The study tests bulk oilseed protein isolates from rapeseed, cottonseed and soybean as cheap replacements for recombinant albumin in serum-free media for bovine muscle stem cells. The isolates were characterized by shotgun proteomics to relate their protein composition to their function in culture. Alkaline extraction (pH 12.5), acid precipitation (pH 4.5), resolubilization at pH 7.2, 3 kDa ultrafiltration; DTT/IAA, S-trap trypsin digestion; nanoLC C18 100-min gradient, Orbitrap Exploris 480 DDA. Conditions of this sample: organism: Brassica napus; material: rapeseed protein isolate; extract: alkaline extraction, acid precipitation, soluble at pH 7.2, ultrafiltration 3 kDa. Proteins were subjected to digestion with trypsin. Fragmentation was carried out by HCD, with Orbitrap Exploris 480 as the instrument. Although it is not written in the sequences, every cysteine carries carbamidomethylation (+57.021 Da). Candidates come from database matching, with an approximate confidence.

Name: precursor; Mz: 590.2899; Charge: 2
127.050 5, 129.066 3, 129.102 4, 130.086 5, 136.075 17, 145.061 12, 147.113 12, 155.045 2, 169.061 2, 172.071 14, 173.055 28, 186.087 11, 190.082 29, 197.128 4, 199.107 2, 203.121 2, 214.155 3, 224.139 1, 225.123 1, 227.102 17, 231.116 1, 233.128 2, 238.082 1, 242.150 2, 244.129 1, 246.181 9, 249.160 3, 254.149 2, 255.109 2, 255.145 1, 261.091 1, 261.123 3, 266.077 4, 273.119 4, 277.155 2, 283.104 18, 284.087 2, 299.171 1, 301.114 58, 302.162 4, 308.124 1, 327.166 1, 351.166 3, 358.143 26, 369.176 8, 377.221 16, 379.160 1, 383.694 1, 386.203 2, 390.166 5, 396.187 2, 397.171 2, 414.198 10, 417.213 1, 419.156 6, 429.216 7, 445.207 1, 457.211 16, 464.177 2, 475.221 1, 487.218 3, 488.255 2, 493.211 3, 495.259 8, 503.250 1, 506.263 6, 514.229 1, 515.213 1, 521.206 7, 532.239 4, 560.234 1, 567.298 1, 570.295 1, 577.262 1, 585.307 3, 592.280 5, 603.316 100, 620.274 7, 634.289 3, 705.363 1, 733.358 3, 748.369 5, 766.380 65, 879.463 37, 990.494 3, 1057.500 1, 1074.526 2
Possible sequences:
1. DGQLYPEMVK 0.99
Modifications: none | Molecular formula: C52H82N12O17S | Theoretical neutral mass: 1178.5642 Da | Backbone bonds with an ion: 8 of 9 | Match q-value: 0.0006 | Neutral mass: 1178.565 Da
Fragment annotation:
* 129.102 = y1-H2O
* 130.086 = y1-NH3
* 136.075 = immonium Y
* 145.061 = a2
* 147.113 = y1
* 155.045 = b2-H2O
* 173.055 = b2
* 186.087 = internal-GQ
* 199.107 = internal-PE-CO
* 203.121 = internal-MV-CO
* 214.155 = internal-QL-CO
* 227.102 = internal-PE
* 231.116 = internal-MV
* 233.128 = internal-YP-CO
* 242.150 = internal-QL
* 246.181 = y2
* 249.160 = internal-LY-CO
* 261.091 = internal-EM
* 261.123 = internal-YP
* 273.119 = a3
* 277.155 = internal-LY
* 283.104 = b3-H2O
* 284.087 = b3-NH3
* 299.171 = internal-GQL
* 301.114 = b3
* 302.162 = y5^2+
* 358.143 = internal-PEM
* 377.221 = y3
* 383.694 = y6^2+
* 386.203 = a4
* 390.166 = internal-YPE
* 396.187 = b4-H2O
* 397.171 = b4-NH3
* 414.198 = b4
* 457.211 = internal-PEMV
* 488.255 = y4-H2O
* 495.259 = y8-H2O^2+
* 503.250 = internal-LYPE
* 506.263 = y4
* 521.206 = internal-YPEM
* 560.234 = b5-NH3
* 577.262 = b5
* 585.307 = y5-H2O
* 603.316 = y5
* 748.369 = y6-H2O
* 766.380 = y6
* 879.463 = y7
* 990.494 = y8-NH3